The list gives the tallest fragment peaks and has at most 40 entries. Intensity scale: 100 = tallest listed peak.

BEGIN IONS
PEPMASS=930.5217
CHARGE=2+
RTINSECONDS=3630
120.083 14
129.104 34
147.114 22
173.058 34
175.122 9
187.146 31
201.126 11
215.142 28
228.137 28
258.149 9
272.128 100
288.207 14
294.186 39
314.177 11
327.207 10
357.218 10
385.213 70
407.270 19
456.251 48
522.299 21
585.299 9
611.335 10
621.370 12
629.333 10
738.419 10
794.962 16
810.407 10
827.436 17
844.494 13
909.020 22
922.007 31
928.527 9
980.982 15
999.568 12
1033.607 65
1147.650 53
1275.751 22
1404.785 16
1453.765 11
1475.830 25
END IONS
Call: (carb)-EVIAEKNPTTLVDIFK (prob. 90%)
PTMs: carbamylation on the N-terminus; Calculated monoisotopic mass: 1859.0040 Da; Mass error: +13.3 ppm; Protein: phosphoenolpyruvate--glycerone phosphotransferase (dhaL, A0A2R8A430); Residues: 49-64; Stretches of unproven order: P8-L11
Assignments: Imm-F = 120.083; y1-H2O = 129.104; y1 = 147.114; b1 = 173.058; internal TL-CO = 187.146; internal TL = 215.142; internal EK = 258.149; b2 = 272.128; y2 = 294.186; internal IAE = 314.177; a3 = 357.218; b3 = 385.213; y3 = 407.270; b4 = 456.251; y4 = 522.299; b5 = 585.299; b11-H2O++ = 611.335; y5 = 621.370; y13++ = 738.419; y14++ = 794.962; b7-NH3 = 810.407; b7 = 827.436; y15++ = 844.494; p-NH3++ = 922.007; y9 = 1033.607; y10 = 1147.650; y11 = 1275.751; y12 = 1404.785; b13 = 1453.765; y13 = 1475.830

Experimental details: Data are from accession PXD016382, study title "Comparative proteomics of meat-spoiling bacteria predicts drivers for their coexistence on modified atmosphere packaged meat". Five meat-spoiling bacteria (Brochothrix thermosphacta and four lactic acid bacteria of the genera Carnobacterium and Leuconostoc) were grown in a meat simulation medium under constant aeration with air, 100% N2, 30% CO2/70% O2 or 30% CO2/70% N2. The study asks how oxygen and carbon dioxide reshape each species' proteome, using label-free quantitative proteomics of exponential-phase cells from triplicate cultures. The sample: material: bacterial cells; medium: meat simulation medium; time: exponential growth phase. Cleaved with trypsin. Recorded with HCD fragmentation (instrument: Q Exactive HF-X).